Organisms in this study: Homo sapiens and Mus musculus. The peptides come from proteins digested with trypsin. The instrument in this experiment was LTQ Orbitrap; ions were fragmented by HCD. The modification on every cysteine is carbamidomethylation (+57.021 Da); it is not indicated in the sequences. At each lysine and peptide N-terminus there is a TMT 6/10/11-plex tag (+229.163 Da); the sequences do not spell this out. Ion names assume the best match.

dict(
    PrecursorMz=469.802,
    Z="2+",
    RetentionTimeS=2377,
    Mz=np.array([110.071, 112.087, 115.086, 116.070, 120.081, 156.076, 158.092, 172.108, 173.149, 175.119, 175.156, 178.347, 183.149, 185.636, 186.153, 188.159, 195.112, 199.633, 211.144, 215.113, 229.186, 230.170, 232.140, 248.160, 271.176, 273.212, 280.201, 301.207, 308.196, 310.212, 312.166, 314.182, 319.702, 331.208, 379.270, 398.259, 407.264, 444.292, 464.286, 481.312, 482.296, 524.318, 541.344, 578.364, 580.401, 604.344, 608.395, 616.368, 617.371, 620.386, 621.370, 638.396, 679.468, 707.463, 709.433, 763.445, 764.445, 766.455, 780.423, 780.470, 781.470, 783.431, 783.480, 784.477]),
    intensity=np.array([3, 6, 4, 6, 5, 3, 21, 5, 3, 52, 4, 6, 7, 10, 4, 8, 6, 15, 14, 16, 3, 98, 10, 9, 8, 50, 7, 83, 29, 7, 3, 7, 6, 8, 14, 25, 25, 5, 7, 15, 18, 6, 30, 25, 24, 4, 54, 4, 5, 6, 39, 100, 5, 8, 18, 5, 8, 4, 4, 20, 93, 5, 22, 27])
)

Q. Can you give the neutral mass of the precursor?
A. 937.589 Da, i.e. (m/z − 1.00728) × 2.

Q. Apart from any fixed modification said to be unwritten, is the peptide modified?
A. Negative.

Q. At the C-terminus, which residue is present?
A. The residue is arginine (R).

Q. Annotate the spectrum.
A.
* 175.12 = y1 +R
* 232.14 = y2 +G
* 331.21 = y3 +V
* 444.29 = y4 +L
* 541.34 = y5 +P
* 271.18 = y5^2
* 638.40 = y6 +P
* 319.70 = y6^2
* 301.21 = b1 +A
* 398.26 = b2 +P
* 608.40 = b4 +PL
* 707.46 = b5 +V
* 158.09 = y1-NH3
* 215.11 = y2-NH3
* 314.18 = y3-NH3
* 524.32 = y5-NH3
* 621.37 = y6-NH3
* 273.21 = a1
* 580.40 = a4
* 679.47 = a5
* 183.15 = internal PL-CO
* 195.11 = internal PP
* 211.14 = internal PL
* 308.20 = internal PPL
* 310.21 = internal PLV
* 407.26 = internal PPLV
* 464.29 = internal PPLVG
* 112.09 = imm. R-NH3
* 230.17 = cleaved tag

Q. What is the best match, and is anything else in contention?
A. APPLVGR - confident, 99%

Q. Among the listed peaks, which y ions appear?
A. y1, y2, y3, y4, y5 and y6.

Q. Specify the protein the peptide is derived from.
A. Sideroflexin-2 (SFXN2, Q96NB2, Homo sapiens), residues 171 to 177; the same sequence is also encoded elsewhere (other genes: 1).

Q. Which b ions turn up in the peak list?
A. b1, b2, b4 and b5.

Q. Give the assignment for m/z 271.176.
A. The ion at m/z 271.176 is y5^2, corresponding to the last 5 residues (PLVGR), charge 2+.